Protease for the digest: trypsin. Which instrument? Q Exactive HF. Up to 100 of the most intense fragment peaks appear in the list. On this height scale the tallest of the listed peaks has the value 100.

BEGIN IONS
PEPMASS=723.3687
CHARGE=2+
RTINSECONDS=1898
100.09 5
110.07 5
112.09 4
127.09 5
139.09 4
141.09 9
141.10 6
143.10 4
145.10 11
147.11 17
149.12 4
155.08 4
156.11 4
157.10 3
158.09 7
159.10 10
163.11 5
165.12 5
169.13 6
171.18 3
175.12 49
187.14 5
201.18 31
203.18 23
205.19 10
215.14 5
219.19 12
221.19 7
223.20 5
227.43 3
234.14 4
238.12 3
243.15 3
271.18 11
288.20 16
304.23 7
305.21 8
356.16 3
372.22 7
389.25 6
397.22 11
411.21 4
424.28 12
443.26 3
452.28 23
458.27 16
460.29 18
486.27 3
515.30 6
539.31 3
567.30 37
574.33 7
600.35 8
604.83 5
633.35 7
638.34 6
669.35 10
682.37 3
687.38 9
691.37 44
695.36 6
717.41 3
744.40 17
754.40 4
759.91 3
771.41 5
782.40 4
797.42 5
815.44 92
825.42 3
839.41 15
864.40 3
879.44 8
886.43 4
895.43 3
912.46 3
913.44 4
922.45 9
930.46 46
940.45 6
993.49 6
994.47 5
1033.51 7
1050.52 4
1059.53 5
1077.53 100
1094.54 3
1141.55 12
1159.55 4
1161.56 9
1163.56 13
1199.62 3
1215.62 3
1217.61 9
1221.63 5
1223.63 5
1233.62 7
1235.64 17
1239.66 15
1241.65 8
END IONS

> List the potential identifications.
(itraq8)-FDAGSGM(ox)ATIR
Confidence in the match: 99%
Competing matches: n/a

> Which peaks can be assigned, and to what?
R-NH3 immonium 112.09, y1-NH3 158.09, y1 175.12, y2-NH3 271.18, y2 288.20, y3-NH3 372.22, y3 389.25, a1 424.28, y4-NH3 443.26, b1 452.28, y4 460.29, a2 539.31, b2 567.30, y6-CH4SO 600.35, b3 638.34, y7-CH4SO 687.38, p-CH4SO++ 691.37, b4 695.36, y8-CH4SO 744.40, b5 782.40, y9-CH4SO 815.44, b6 839.41, y9 879.44, b7-CH4SO 922.45, y10-CH4SO 930.46, b8-CH4SO 993.49, y10 994.47, b9-CH4SO 1094.54

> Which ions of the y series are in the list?
y1, y2, y3, y4, y9 and y10.

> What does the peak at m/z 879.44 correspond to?
It is y9 at m/z 879.44: the last 9 residues (AGSGMATIR), charge 1+.